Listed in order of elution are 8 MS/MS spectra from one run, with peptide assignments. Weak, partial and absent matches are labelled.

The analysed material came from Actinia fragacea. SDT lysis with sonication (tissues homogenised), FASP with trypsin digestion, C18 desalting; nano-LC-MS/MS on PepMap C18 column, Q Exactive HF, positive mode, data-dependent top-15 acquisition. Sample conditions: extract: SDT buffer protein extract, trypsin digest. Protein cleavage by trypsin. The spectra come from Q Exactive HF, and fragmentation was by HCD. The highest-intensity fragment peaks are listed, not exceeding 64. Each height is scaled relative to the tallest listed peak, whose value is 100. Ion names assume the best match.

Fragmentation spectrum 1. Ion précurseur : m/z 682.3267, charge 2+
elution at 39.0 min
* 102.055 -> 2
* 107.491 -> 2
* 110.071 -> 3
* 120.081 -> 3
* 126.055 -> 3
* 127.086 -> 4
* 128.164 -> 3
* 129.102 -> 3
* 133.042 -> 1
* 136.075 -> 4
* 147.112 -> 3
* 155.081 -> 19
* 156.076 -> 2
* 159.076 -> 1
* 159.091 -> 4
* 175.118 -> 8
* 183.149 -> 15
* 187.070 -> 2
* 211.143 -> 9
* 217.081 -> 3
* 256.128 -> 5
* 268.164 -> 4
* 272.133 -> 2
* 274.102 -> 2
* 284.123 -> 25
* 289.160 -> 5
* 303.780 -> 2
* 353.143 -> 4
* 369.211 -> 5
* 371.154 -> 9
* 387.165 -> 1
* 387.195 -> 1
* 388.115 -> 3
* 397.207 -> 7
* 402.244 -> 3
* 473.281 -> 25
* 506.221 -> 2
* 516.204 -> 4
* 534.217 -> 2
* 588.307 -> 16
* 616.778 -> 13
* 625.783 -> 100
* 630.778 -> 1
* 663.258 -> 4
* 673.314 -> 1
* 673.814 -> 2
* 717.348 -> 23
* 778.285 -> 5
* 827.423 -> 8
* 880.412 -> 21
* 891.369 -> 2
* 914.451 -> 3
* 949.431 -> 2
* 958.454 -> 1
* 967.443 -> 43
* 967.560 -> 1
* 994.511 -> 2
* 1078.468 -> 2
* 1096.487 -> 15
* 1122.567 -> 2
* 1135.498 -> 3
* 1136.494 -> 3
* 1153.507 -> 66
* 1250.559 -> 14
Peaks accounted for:
  175.118 y1 +R
  289.160 y2 +N
  402.244 y3 +L
  473.281 y4 +A
  588.307 y5 +D
  717.348 y6 +E
  880.412 y7 +Y
  967.443 y8 +S
  1096.487 y9 +E
  1153.507 y10 +G
  1250.559 y11 +P
  625.783 y11++
  211.143 b2 +LP
  268.164 b3 +G
  397.207 b4 +E
  891.369 b8
  272.133 y2-NH3
  949.431 y8-H2O
  1078.468 y9-H2O
  1135.498 y10-H2O
  616.778 y11-H2O++
  183.149 a2
  369.211 a4
  673.314 precursor-H2O++
  673.814 precursor-NH3++
  127.086 PG-CO internal
  155.081 PG internal
  159.076 GE-CO internal
  187.070 GE internal
  217.081 ES internal
  274.102 GES internal
  284.123 PGE internal
  371.154 PGES internal
  534.217 PGESY internal
  663.258 PGESYE internal
  102.055 imm E
  136.075 imm Y
  1136.494 y10-H2O isotope
Peptide candidates:
* LPGESYEDALNR: very high, 99%
Chemical formula: C58H90N16O22
From protein: Mucin-5AC-like (LOC116293413, A0A6P8HLS4)
Peptide ends: one end was not made by the enzyme

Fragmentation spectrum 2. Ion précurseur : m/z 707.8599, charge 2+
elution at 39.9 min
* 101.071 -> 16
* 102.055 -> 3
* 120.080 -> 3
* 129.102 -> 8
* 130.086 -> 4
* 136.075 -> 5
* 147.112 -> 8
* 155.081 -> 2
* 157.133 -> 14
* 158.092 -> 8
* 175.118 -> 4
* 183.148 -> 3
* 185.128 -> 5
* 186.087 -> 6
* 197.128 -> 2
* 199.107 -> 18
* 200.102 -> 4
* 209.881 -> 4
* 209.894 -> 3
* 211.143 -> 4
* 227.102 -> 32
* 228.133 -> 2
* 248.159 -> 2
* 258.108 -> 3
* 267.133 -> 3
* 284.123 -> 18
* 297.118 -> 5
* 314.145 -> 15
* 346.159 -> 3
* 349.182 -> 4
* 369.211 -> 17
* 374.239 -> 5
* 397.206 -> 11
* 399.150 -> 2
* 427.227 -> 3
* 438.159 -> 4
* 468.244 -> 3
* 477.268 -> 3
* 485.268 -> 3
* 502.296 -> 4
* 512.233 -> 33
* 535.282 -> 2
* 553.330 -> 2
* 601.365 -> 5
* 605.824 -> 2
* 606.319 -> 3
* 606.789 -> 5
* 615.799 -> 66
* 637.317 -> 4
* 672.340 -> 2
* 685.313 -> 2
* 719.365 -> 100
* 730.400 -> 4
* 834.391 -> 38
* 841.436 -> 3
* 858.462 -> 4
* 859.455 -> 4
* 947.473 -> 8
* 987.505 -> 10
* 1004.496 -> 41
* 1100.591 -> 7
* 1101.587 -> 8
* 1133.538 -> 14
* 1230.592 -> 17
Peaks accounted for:
  175.118 y1 +R
  349.182 y3 +SS
  535.282 y5 +SV
  719.365 y7 +PS
  834.391 y8 +D
  947.473 y9 +I
  1004.496 y10 +G
  1133.538 y11 +E
  1230.592 y12 +P
  615.799 y12++
  672.340 y13++ +L
  185.128 b2 +AL
  468.244 b5 +PEG
  158.092 y1-NH3
  606.789 y12-H2O++
  157.133 a2
  183.148 LP-CO internal
  199.107 PE-CO internal
  211.143 LP internal
  227.102 PE internal
  284.123 PEG internal
  397.206 LPEG internal
  512.233 PEGID internal
  102.055 imm E
Peptide candidates:
* ALPEGIDPSSVSSR: very high, 99%
Chemical formula: C59H99N17O23
From protein: Heat shock protein homolog (LOC116303828, A0A6P8ISI5)
Peptide ends: one end was not made by the enzyme

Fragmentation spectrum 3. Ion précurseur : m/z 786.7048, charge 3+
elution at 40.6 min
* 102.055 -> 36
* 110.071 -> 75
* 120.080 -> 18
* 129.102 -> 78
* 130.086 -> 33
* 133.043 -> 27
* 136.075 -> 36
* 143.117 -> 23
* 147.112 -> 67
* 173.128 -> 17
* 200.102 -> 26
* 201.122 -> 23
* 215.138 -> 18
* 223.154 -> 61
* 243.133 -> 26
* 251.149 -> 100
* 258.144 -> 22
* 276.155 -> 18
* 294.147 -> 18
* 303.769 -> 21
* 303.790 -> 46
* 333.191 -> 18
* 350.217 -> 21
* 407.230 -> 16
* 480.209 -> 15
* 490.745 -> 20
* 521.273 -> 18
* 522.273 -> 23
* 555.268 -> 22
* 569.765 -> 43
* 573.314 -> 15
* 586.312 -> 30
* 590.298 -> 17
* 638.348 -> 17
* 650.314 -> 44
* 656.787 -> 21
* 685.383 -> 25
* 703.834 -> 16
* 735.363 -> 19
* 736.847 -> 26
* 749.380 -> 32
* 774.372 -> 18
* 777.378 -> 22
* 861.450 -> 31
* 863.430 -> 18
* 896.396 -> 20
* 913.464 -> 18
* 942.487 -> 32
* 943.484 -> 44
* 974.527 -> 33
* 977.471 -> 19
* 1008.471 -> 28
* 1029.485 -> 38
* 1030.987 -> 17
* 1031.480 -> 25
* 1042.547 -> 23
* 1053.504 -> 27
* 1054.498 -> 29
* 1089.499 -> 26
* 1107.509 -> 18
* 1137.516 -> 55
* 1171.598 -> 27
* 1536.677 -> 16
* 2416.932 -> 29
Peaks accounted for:
  147.112 y1 +K
  294.147 y2 +M[+15.9949]
  407.230 y3 +L
  521.273 y4 +N
  650.314 y5 +E
  749.380 y6 +V
  863.430 y7 +N
  129.102 b2++ +KK
  735.363 b6
  1008.471 b8 +C[+57.0215]I
  1137.516 b9 +E
  130.086 y1-NH3
  685.383 y6-CH4SO
  102.055 imm E
  120.080 imm F
  133.043 imm C(cam)
  522.273 y4 isotope
Peptide candidates:
* KKFESDC[+57.0215]IELEN[+0.9840]NVENLM[+15.9949]K selected as M+1: moderate, 75%
* KKFESDC[+57.0215]IELENNVENLM[+15.9949]K selected as M+2: very low, 10%
From protein: Myosin heavy chain, striated muscle-like isoform X1 (LOC116299520, A0A6P8IE54)

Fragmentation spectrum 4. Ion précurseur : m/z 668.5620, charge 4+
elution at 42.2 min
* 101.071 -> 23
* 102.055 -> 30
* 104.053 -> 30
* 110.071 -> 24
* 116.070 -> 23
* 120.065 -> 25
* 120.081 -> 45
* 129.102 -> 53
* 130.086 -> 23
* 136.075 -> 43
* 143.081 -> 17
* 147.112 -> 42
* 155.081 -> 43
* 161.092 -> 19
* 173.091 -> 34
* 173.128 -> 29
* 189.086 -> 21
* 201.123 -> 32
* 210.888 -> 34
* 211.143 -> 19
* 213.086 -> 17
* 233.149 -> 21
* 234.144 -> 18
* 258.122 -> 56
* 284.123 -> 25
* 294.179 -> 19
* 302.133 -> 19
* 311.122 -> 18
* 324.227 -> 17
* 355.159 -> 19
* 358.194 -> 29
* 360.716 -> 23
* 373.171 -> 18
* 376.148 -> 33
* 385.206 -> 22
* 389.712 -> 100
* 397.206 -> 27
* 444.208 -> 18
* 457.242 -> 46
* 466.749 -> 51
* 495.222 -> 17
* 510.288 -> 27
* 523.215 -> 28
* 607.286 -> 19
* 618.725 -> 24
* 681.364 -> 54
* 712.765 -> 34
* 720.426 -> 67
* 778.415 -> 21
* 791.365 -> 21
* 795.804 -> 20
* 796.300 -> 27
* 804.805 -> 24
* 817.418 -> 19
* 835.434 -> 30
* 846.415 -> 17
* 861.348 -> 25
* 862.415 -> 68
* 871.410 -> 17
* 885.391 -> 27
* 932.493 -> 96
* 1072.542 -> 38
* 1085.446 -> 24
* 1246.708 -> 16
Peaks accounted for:
  147.112 y1 +K
  234.144 y2 +S
  397.206 y3 +Y
  510.288 y4 +L
  720.426 y6 +PL
  360.716 y6++
  189.086 b2 +ST
  712.765 b13++
  804.805 b15++ +PS
  861.348 b16++ +L
  129.102 y1-H2O
  130.086 y1-NH3
  795.804 b15-H2O++
  796.300 b15-NH3++
  161.092 a2
  324.227 PLL internal
  101.071 imm Q
  102.055 imm E
  110.071 imm H
  136.075 imm Y
Peptide candidates:
* STAQDNHSDESHDPSLVEPLLYSK selected as M+2: high, 90%
Chemical formula: C113H173N31O44
From protein: Transforming acidic coiled-coil-containing protein 3-like (LOC116291270, A0A6P8HD01)

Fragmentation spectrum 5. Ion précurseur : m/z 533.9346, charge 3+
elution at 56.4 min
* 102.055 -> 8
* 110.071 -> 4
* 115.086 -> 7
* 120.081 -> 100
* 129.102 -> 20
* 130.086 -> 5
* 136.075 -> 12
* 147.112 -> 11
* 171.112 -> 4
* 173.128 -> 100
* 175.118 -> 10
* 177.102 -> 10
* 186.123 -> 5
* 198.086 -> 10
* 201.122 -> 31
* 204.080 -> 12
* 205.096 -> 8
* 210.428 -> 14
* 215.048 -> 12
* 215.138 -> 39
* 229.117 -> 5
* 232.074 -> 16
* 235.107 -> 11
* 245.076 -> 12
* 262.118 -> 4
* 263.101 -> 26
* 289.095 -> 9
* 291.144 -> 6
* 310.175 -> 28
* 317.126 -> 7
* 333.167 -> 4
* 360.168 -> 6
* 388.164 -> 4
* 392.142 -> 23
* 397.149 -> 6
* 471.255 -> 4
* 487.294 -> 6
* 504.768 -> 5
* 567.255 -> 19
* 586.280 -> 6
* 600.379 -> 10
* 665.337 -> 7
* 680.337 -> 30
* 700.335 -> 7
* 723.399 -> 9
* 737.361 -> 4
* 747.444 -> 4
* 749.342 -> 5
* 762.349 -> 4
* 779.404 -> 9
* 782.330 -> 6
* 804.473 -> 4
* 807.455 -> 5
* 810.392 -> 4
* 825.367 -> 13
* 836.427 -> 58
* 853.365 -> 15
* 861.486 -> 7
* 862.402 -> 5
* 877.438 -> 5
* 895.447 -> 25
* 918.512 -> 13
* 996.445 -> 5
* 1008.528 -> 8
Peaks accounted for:
  147.112 y1 +K
  310.175 y2 +Y
  723.399 y6
  895.447 y8 +GD
  1008.528 y9 +I
  504.768 y9++
  700.335 y12++ +FDE
  201.122 b2 +SL
  129.102 y1-H2O
  130.086 y1-NH3
  877.438 y8-H2O
  173.128 a2
  392.142 FDE internal
  102.055 imm E
  120.081 imm F
  136.075 imm Y
Peptide candidates:
* SLFDEIGDGKLDYK: high, 85%
Chemical formula: C72H110N16O25
From protein: Myosin-2 essential light chain-like (LOC116306524, A0A6P8J4P7)
Peptide ends: one end was not made by the enzyme

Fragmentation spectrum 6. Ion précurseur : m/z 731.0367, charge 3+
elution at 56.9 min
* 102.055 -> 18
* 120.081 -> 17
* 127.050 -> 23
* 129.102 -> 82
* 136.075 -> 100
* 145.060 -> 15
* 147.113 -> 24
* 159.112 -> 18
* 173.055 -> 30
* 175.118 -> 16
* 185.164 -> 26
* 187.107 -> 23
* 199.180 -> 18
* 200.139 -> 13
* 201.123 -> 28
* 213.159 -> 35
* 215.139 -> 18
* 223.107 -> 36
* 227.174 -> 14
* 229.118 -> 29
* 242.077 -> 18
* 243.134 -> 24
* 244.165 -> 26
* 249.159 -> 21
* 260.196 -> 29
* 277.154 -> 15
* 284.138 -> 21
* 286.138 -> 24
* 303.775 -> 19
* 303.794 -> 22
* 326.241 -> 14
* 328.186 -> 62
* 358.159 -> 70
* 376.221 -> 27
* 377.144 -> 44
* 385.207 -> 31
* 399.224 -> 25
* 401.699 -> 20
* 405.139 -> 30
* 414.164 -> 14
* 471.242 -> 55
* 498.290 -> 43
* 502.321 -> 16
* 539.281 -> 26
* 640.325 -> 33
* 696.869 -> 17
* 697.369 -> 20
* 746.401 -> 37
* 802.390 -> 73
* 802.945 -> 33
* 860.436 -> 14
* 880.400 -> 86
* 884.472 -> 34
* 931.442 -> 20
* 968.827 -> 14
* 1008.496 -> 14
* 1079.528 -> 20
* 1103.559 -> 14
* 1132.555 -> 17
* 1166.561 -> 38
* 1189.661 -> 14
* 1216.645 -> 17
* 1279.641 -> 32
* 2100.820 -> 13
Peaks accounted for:
  147.113 y1 +K
  539.281 y5
  880.400 y8 +PED
  1008.496 y9 +K
  1079.528 y10 +A
  1166.561 y11 +S
  1279.641 y12 +L
  640.325 y12++
  696.869 y13++ +I
  746.401 y14++ +V
  802.945 y15++ +I
  884.472 y16++ +Y
  173.055 b2 +GD
  129.102 y1-H2O
  242.077 b3-H2O
  405.139 b4-H2O
  145.060 a2
  326.241 IVI internal
  376.221 YIV internal
  414.164 SYY internal
  102.055 imm E
  136.075 imm Y
  697.369 y13++ isotope
Peptide candidates:
* GDSYYIVILSAKPEDAGTYK selected as M+1: very high, 99%
Chemical formula: C100H152N22O33
From protein: Titin-like isoform X3 (LOC116288075, A0A6P8HDK5)

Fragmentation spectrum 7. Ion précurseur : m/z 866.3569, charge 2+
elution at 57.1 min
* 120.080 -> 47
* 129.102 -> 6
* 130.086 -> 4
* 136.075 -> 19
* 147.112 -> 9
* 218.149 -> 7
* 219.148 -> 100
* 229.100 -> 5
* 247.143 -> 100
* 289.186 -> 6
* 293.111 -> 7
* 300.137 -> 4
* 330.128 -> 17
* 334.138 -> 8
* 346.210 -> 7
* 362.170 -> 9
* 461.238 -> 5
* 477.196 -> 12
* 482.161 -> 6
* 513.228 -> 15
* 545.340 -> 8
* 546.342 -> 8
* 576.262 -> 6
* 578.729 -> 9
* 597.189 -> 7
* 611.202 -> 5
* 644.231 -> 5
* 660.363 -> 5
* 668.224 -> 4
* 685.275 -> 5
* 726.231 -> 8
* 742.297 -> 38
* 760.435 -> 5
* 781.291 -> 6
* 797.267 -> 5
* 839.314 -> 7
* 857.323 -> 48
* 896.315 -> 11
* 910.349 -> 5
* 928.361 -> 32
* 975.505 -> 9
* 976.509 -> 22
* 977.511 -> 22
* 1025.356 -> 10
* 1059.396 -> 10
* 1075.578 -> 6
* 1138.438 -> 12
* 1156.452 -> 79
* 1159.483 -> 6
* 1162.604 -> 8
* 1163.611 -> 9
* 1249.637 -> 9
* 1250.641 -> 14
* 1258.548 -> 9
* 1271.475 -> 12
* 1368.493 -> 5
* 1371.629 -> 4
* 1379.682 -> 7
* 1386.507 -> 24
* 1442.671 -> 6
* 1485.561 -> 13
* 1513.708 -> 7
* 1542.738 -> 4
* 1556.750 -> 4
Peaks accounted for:
  513.228 y4
  685.275 y6 +GD
  742.297 y7 +G
  857.323 y8 +N[+0.9840]
  928.361 y9 +A
  1059.396 y10 +M
  1156.452 y11 +P
  578.729 y11++
  1271.475 y12 +D
  1386.507 y13 +D
  1485.561 y14 +V
  247.143 b2 +VF
  346.210 b3 +V
  461.238 b4 +D
  576.262 b5 +D
  839.314 y8-H2O
  910.349 y9-H2O
  1138.438 y11-H2O
  1368.493 y13-H2O
  219.148 a2
  229.100 PM internal
  300.137 PMA internal
  330.128 VDD internal
  362.170 FVD internal
  477.196 FVDD internal
  120.080 imm F
Peptide candidates:
* VFVDDPMAN[+0.9840]GGDHDEL: very high, 99%
Chemical formula: C73H106N18O29S
From protein: Reticulocalbin-2-like (LOC116288785, A0A6P8HFX3)

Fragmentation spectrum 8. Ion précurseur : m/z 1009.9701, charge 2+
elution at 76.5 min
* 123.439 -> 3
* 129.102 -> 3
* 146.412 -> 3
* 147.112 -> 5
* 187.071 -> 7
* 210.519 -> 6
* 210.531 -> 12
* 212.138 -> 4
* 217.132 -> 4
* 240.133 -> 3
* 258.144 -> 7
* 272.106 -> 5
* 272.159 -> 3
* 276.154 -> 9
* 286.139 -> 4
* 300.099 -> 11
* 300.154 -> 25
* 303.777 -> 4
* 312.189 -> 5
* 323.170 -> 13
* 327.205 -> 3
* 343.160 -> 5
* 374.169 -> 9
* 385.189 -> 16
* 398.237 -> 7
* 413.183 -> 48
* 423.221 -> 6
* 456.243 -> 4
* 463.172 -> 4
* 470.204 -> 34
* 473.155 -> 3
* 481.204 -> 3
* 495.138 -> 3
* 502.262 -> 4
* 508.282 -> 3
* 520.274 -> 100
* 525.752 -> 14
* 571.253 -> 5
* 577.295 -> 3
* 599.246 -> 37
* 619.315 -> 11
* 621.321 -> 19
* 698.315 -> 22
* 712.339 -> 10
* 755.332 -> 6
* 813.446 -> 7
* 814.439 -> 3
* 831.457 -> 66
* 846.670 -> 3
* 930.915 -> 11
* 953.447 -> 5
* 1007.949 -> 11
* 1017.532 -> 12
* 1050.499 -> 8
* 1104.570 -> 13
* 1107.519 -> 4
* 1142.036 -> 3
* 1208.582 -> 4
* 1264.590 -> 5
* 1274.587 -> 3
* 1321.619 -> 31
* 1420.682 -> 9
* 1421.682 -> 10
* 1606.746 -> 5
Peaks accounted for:
  147.112 y1 +K
  276.154 y2 +E
  423.221 y3 +F
  520.274 y4 +P
  621.321 y5 +T
  831.457 y7 +PL
  1017.532 y8 +W
  1104.570 y9 +S
  1264.590 y10 +C[+57.0215]
  1321.619 y11 +G
  1420.682 y12 +V
  1606.746 y14 +GE
  300.099 b3 +C[+39.9949]GV
  413.183 b4 +I
  470.204 b5 +G
  599.246 b6 +E
  698.315 b7 +V
  755.332 b8 +G
  129.102 y1-H2O
  258.144 y2-H2O
  502.262 y4-H2O
  813.446 y7-H2O
  272.106 a3
  385.189 a4
  571.253 a6
  187.071 GE internal
  286.139 GEV internal
  300.154 IGE internal
  312.189 PLT internal
  343.160 GEVG internal
  374.169 PFE internal
  1421.682 y12 isotope
Peptide candidates:
* C[+39.9949]GVIGEVGC[+57.0215]SWPLTPFEK: moderate, 70%